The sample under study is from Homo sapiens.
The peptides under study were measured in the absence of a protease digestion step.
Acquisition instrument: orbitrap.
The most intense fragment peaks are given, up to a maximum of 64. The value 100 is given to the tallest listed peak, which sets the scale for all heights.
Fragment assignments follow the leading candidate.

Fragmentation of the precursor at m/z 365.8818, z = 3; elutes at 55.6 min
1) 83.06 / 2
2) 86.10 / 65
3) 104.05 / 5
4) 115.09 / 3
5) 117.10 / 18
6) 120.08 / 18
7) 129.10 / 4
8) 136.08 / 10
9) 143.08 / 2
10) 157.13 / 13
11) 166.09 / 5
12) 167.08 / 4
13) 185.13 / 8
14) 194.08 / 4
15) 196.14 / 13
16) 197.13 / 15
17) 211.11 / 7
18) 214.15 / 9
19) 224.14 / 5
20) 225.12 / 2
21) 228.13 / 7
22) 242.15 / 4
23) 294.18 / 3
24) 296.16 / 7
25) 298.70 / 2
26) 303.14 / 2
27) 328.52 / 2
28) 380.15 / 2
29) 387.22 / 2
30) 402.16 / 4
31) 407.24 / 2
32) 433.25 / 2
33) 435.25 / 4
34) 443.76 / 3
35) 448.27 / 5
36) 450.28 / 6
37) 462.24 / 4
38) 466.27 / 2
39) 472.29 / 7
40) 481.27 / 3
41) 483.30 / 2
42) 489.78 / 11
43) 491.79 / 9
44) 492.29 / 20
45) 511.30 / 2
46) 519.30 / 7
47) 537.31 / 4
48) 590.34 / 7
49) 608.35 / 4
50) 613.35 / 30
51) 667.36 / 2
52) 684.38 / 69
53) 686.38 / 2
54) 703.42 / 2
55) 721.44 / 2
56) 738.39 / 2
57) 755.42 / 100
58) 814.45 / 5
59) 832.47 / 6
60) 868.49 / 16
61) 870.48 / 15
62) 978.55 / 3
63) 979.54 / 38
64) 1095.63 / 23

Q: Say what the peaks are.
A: y(1) = 166.09, y(2) = 294.18, y(3) = 450.28, y(4) = 613.35, y(5) = 684.38, y(6) = 755.42, b(2) = 228.13, y(3)-NH3 = 433.25, y(5)-NH3 = 667.36, y(6)-NH3 = 738.39, y(8)-NH3 = 979.54, b(2)-NH3 = 211.11, p = 1095.63, int AA-CO = 115.09, int AA = 143.08, int LA-CO = 157.13, int LA = 185.13, int QL-CO = 214.15, int QL = 242.15, int YRK = 448.27, int AAYR = 462.24, int AYRK = 519.30, Imm-L/I = 86.10, Imm-F = 120.08, Imm-Y = 136.08

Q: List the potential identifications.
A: VQLAAYRKF
Conf.: secure, 99%

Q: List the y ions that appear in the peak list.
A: y1, y2, y3, y4, y5 and y6.

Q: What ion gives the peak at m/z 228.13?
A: That's b(2) at m/z 228.13, in other words the first 2 residues (VQ), charge 1+.

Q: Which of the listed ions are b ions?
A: b2.